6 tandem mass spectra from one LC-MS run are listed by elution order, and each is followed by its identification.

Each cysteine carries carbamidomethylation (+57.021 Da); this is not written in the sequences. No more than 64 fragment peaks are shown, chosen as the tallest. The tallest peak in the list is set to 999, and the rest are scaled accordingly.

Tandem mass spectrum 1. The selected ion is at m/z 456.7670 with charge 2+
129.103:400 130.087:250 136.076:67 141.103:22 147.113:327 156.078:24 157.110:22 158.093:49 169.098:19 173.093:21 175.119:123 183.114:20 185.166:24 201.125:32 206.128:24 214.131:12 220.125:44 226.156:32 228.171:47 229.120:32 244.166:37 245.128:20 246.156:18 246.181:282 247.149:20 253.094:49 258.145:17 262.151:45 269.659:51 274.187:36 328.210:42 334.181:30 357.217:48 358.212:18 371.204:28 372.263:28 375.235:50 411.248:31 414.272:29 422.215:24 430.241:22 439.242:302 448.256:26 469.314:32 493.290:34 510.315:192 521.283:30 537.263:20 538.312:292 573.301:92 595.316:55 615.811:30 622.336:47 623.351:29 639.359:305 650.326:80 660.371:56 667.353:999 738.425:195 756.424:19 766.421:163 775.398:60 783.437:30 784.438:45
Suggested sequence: RGPQVEVK (99%)
Calculated monoisotopic mass: 911.5189 Da
Precursor error: +0.6 ppm
Taxon: Homo sapiens
Residues the ladder does not order: P3-Q4
Fragment matches:
129.103 400 y1-H2O
130.087 250 y1-NH3
136.076 67 ?
141.103 22 ?
147.113 327 y1
156.078 24 ?
157.110 22 ?
158.093 49 ?
169.098 19 ?
173.093 21 ?
175.119 123 ?
183.114 20 ?
185.166 24 ?
201.125 32 VE-CO internal
206.128 24 ?
214.131 12 b2
220.125 44 b4^2
226.156 32 ?
228.171 47 y2-H2O
229.120 32 VE internal
244.166 37 ?
245.128 20 ?
246.156 18 ?
246.181 282 y2
247.149 20 ?
253.094 49 ?
258.145 17 ?
262.151 45 ?
269.659 51 b5^2
274.187 36 ?
328.210 42 ?
334.181 30 b6^2
357.217 48 y3-H2O
358.212 18 ?
371.204 28 ?
372.263 28 ?
375.235 50 ?
411.248 31 a4
414.272 29 ?
422.215 24 b4-NH3
430.241 22 ?
439.242 302 b4
448.256 26 prec-NH3^2
469.314 32 ?
493.290 34 ?
510.315 192 a5
521.283 30 b5-NH3
537.263 20 ?
538.312 292 b5
573.301 92 ?
595.316 55 ?
615.811 30 ?
622.336 47 ?
623.351 29 ?
639.359 305 a6
650.326 80 b6-NH3
660.371 56 ?
667.353 999 b6
738.425 195 a7
756.424 19 y7
766.421 163 b7
775.398 60 ?
783.437 30 ?
784.438 45 ?

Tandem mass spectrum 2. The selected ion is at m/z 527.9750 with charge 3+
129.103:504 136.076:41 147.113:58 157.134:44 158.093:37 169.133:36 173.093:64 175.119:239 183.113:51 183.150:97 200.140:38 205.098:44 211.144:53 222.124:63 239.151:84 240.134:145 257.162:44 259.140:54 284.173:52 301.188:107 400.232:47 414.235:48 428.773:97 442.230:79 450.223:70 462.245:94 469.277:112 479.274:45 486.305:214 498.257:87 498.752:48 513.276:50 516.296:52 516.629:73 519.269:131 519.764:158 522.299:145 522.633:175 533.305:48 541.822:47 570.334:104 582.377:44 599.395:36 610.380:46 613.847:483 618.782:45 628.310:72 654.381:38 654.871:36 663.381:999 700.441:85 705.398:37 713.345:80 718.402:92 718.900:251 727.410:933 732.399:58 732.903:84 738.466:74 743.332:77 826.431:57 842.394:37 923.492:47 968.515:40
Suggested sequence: KQVSGPERTIPITR (99%)
Calculated monoisotopic mass: 1580.8998 Da
Precursor error: +2.1 ppm
Taxon: Homo sapiens
Residues the ladder does not order: P6-E7, P11-T13
Fragment matches:
129.103 504 ?
136.076 41 ?
147.113 58 ?
157.134 44 ?
158.093 37 y1-NH3
169.133 36 ?
173.093 64 ?
175.119 239 y1
183.113 51 ?
183.150 97 IP-CO internal
200.140 38 ?
205.098 44 ?
211.144 53 IP internal
222.124 63 ?
239.151 84 b2-H2O
240.134 145 b2-NH3
257.162 44 b2
259.140 54 y2-NH3
284.173 52 ?
301.188 107 ?
400.232 47 ?
414.235 48 ?
428.773 97 y7^2
442.230 79 ?
450.223 70 ?
462.245 94 ?
469.277 112 y4-NH3
479.274 45 ?
486.305 214 y4
498.257 87 ?
498.752 48 ?
513.276 50 ?
516.296 52 ?
516.629 73 ?
519.269 131 ?
519.764 158 ?
522.299 145 prec-NH3^3
522.633 175 prec-NH3^3 isotope
533.305 48 y9-NH3^2
541.822 47 y9^2
570.334 104 y10^2
582.377 44 ?
599.395 36 y5
610.380 46 ?
613.847 483 y11^2
618.782 45 ?
628.310 72 ?
654.381 38 y12-H2O^2
654.871 36 y12-NH3^2
663.381 999 y12^2
700.441 85 y6
705.398 37 ?
713.345 80 ?
718.402 92 y13-H2O^2
718.900 251 y13-NH3^2
727.410 933 y13^2
732.399 58 ?
732.903 84 ?
738.466 74 ?
743.332 77 ?
826.431 57 ?
842.394 37 ?
923.492 47 ?
968.515 40 ?

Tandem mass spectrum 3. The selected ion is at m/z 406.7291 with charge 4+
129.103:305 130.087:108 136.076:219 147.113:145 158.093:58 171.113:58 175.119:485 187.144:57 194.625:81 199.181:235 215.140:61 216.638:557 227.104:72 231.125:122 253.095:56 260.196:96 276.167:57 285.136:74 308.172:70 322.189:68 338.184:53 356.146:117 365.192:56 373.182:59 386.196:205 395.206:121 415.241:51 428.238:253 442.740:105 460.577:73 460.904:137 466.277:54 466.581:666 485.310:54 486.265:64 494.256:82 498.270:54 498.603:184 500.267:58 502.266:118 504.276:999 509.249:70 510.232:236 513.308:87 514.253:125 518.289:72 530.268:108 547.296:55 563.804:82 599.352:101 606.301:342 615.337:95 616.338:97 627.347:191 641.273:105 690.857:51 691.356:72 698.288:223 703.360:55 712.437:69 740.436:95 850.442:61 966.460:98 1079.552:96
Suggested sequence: LIDREIISHDTRR (99%)
Calculated monoisotopic mass: 1622.8853 Da
Precursor error: +1.3 ppm
Taxon: Homo sapiens
Residues the ladder does not order: S8-H9, T11-R12
Fragment matches:
129.103 305 ?
130.087 108 ?
136.076 219 ?
147.113 145 ?
158.093 58 y1-NH3
171.113 58 ?
175.119 485 y1
187.144 57 ?
194.625 81 ?
199.181 235 a2
215.140 61 ?
216.638 557 y3^2
227.104 72 ?
231.125 122 ?
253.095 56 HD internal
260.196 96 ?
276.167 57 ?
285.136 74 ?
308.172 70 ?
322.189 68 ?
338.184 53 ISH internal
356.146 117 ?
365.192 56 ?
373.182 59 DTR internal
386.196 205 y6^2
395.206 121 ?
415.241 51 y3-NH3
428.238 253 y10^3
442.740 105 y7^2
460.577 73 ?
460.904 137 ?
466.277 54 ?
466.581 666 y11^3
485.310 54 ?
486.265 64 ?
494.256 82 ?
498.270 54 ?
498.603 184 ?
500.267 58 ?
502.266 118 ?
504.276 999 y12^3
509.249 70 ?
510.232 236 ?
513.308 87 ?
514.253 125 ?
518.289 72 ?
530.268 108 y4-NH3
547.296 55 y4
563.804 82 y9^2
599.352 101 a5
606.301 342 ?
615.337 95 ?
616.338 97 ?
627.347 191 b5
641.273 105 ?
690.857 51 y11-NH3^2
691.356 72 y11-NH3^2 isotope
698.288 223 ?
703.360 55 ?
712.437 69 a6
740.436 95 b6
850.442 61 ?
966.460 98 ?
1079.552 96 ?

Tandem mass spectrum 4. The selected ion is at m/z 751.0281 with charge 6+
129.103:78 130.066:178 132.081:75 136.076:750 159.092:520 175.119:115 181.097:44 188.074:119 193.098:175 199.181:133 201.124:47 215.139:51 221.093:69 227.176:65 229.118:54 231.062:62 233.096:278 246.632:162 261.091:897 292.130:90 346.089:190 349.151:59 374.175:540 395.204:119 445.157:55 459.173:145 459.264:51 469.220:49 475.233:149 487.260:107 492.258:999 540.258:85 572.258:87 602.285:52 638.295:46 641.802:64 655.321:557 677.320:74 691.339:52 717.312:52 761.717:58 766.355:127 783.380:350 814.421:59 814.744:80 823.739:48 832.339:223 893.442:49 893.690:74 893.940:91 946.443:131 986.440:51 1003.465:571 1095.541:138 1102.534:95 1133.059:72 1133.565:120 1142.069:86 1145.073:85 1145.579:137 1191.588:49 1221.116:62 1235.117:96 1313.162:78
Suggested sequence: MEIIDDDVPSFHAHGYQEKVSSVRVQSGTWVGYQYPGYR (90%)
Calculated monoisotopic mass: 4500.1233 Da
Precursor error: +0.4 ppm
Taxon: Homo sapiens
Residues the ladder does not order: M1-E2, V8-K19, S21-W30, G37-Y38
Fragment matches:
129.103 78 ?
130.066 178 ?
132.081 75 ?
136.076 750 imm. Y
159.092 520 imm. W
175.119 115 y1
181.097 44 ?
188.074 119 ?
193.098 175 GY-CO internal
199.181 133 II-CO internal
201.124 47 ID-CO internal
215.139 51 ?
221.093 69 GY internal
227.176 65 II internal
229.118 54 ID internal
231.062 62 DD internal
233.096 278 a2
246.632 162 y4^2
261.091 897 b2
292.130 90 YQ internal
346.089 190 DDD internal
349.151 59 GYQ internal
374.175 540 b3
395.204 119 y3
445.157 55 DDDV internal
459.173 145 IDDD internal
459.264 51 a4
469.220 49 PSFH internal
475.233 149 y4-NH3
487.260 107 b4
492.258 999 y4
540.258 85 PSFHA internal
572.258 87 ?
602.285 52 b5
638.295 46 y5-NH3
641.802 64 ?
655.321 557 y5
677.320 74 PSFHAH internal
691.339 52 ?
717.312 52 b6
761.717 58 ?
766.355 127 y6-NH3
783.380 350 y6
814.421 59 ?
814.744 80 ?
823.739 48 ?
832.339 223 b7
893.442 49 ?
893.690 74 ?
893.940 91 ?
946.443 131 y7
986.440 51 y8-NH3
1003.465 571 y8
1095.541 138 y19^2
1102.534 95 y9
1133.059 72 ?
1133.565 120 ?
1142.069 86 ?
1145.073 85 y20^2
1145.579 137 y20^2 isotope
1191.588 49 ?
1221.116 62 ?
1235.117 96 ?
1313.162 78 ?

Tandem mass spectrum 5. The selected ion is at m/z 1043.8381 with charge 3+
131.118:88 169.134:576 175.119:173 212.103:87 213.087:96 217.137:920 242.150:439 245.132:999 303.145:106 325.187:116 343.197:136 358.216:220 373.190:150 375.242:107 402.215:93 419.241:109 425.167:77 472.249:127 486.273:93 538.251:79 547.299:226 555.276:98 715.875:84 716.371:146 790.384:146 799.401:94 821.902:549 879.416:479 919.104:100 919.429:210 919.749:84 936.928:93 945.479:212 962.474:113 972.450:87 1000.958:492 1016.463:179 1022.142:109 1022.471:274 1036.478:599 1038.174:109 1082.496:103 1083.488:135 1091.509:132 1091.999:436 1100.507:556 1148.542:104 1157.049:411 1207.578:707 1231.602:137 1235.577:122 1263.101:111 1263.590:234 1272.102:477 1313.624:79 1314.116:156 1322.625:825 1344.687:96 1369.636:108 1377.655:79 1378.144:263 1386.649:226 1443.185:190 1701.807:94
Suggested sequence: LMLQTETIQAGADDFKERYENEQPFR (99%)
Calculated monoisotopic mass: 3128.4873 Da
Precursor error: +1.6 ppm
Taxon: Homo sapiens
Residues the ladder does not order: L1-M2, F15-R18, N21-E22, P24-F25
Fragment matches:
131.118 88 ?
169.134 576 ?
175.119 173 y1
212.103 87 ?
213.087 96 ?
217.137 920 a2
242.150 439 LQ internal
245.132 999 b2
303.145 106 ?
325.187 116 LQT-H2O internal
343.197 136 LQT internal
358.216 220 b3
373.190 150 MLQ internal
375.242 107 ?
402.215 93 y3-NH3
419.241 109 y3
425.167 77 ?
472.249 127 ?
486.273 93 b4
538.251 79 ?
547.299 226 y4
555.276 98 ?
715.875 84 ?
716.371 146 b6
790.384 146 y6
799.401 94 b7-H2O
821.902 549 y12^2
879.416 479 y13^2
919.104 100 ?
919.429 210 y7
919.749 84 ?
936.928 93 y14^2
945.479 212 ?
962.474 113 ?
972.450 87 y15^2
1000.958 492 y16^2
1016.463 179 ?
1022.142 109 ?
1022.471 274 ?
1036.478 599 y17^2
1038.174 109 ?
1082.496 103 y8
1083.488 135 ?
1091.509 132 y18-H2O^2
1091.999 436 y18-NH3^2
1100.507 556 y18^2
1148.542 104 y19-NH3^2
1157.049 411 y19^2
1207.578 707 y20^2
1231.602 137 ?
1235.577 122 ?
1263.101 111 ?
1263.590 234 y21-NH3^2
1272.102 477 y21^2
1313.624 79 y22-H2O^2
1314.116 156 y22-NH3^2
1322.625 825 y22^2
1344.687 96 ?
1369.636 108 ?
1377.655 79 ?
1378.144 263 y23-NH3^2
1386.649 226 y23^2
1443.185 190 y24^2
1701.807 94 ?

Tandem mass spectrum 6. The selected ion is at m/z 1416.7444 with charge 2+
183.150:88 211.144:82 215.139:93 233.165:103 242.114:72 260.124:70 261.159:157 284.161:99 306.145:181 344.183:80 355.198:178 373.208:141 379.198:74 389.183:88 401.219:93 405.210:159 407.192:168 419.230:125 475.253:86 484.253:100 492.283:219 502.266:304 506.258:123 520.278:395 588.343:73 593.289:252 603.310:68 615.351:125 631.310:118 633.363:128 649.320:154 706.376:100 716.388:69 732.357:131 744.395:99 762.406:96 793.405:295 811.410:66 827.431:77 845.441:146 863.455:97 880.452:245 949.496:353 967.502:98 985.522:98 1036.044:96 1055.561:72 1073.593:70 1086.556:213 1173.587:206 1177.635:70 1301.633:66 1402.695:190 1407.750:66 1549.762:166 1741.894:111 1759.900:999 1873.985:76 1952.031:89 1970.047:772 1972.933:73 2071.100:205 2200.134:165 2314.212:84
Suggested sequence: LTSAFIETPIPLFTQSHGVSLSTGSGGK (99%)
Calculated monoisotopic mass: 2831.4705 Da
Precursor error: +1.3 ppm
Taxon: Homo sapiens
Residues the ladder does not order: L1-T2, S3-A4, P9-I10, P11-L12, G18-V19, G24-S25, G26-K28
Fragment matches:
183.150 88 PI-CO internal
211.144 82 PI internal
215.139 93 b2
233.165 103 ?
242.114 72 TSA-H2O internal
260.124 70 TSA internal
261.159 157 y3
284.161 99 b3-H2O
306.145 181 SAF internal
344.183 80 IET internal
355.198 178 b4-H2O
373.208 141 b4
379.198 74 ?
389.183 88 ?
401.219 93 ?
405.210 159 y5
407.192 168 TSAF internal
419.230 125 SAFI internal
475.253 86 ?
484.253 100 ?
492.283 219 a5
502.266 304 b5-H2O
506.258 123 y6
520.278 395 b5
588.343 73 ?
593.289 252 y7
603.310 68 ?
615.351 125 b6-H2O
631.310 118 ?
633.363 128 b6
649.320 154 ?
706.376 100 y8
716.388 69 ?
732.357 131 ?
744.395 99 b7-H2O
762.406 96 b7
793.405 295 y9
811.410 66 ?
827.431 77 ?
845.441 146 b8-H2O
863.455 97 b8
880.452 245 y18^2
949.496 353 y11
967.502 98 ?
985.522 98 y20^2
1036.044 96 y21^2
1055.561 72 ?
1073.593 70 b10
1086.556 213 y12
1173.587 206 y13
1177.635 70 ?
1301.633 66 y14
1402.695 190 y15
1407.750 66 prec-H2O^2
1549.762 166 y16
1741.894 111 y18-H2O
1759.900 999 y18
1873.985 76 ?
1952.031 89 y20-H2O
1970.047 772 y20
1972.933 73 ?
2071.100 205 y21
2200.134 165 y22
2314.212 84 ?

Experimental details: The sample comes from Homo sapiens. The study quantifies dehydroalanine and dehydrobutyrine modifications on human lens proteins as a function of donor age and age-related nuclear cataract. Lenses from donors of different age groups, with or without cataract, were dissected into regions and fractionated by solubility before label-free proteomics. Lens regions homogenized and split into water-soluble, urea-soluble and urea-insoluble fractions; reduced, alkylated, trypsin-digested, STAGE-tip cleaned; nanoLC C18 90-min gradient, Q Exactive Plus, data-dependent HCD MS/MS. Experimental condition: material: lens fiber cells; extract: urea-soluble fraction. Peptides were produced with trypsin as the protease. MS2 fragmentation method: HCD.